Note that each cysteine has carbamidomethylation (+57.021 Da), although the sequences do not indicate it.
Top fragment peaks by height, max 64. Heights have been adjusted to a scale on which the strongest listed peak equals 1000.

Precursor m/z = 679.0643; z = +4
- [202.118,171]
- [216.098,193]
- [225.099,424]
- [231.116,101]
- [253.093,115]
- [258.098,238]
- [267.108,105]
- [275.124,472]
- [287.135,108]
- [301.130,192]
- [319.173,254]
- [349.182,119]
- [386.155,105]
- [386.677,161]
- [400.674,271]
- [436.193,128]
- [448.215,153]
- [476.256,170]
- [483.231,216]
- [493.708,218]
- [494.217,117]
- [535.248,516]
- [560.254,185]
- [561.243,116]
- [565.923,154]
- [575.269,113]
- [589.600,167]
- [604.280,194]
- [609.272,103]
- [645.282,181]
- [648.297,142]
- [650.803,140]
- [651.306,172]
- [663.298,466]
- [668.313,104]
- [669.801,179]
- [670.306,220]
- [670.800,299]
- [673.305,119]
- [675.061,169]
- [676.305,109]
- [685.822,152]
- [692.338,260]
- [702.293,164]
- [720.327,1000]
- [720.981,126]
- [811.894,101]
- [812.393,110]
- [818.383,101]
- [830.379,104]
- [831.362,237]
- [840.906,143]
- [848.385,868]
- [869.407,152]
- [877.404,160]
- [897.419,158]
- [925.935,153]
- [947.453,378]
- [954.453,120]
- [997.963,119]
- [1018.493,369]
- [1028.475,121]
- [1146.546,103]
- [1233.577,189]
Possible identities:
#1 HHEASTHADISR(cit)HSQAVQGQSEGSR (0.98)
Modified residues: citrullination on R12
Chemical formula: C108H169N41O42
Precursor error: -2.5 ppm
Backbone bonds with an ion: 15 of 24
Source protein: Filaggrin (FLG, P20930)
Protein's organism: Homo sapiens
Neutral mass: 2712.228 Da
Order taken from the database: E3-H7, I10-R12, G23-R25
Matched peaks:
ion	m/z
y3+	319.173
y4+	448.215
y5+	535.248
y6+	663.298
y7+	720.327
y8+	848.385
y9+	947.453
y10+	1018.493
y11+	1146.546
y12+	1233.577
y13++	685.822
b2+	275.124
b7++	400.674
b8++	436.193
b9++	493.708
b15+++	565.923
b16+++	589.600
y4-NH3++	216.098
y8-H2O+	830.379
y8-NH3+	831.362
b3-H2O+	386.155
int. HS	225.099
int. HE	267.108
int. SQA	287.135

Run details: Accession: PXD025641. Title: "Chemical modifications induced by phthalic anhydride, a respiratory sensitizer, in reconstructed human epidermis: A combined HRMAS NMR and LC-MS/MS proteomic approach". In terms of species, the sample is from Homo sapiens. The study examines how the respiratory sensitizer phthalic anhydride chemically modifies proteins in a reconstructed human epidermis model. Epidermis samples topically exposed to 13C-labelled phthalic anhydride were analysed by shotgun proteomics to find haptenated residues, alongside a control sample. Experimental condition: material: reconstructed human epidermis; treatment: phthalic anhydride (13C). Protease used: trypsin. The instrument used was Q Exactive HF.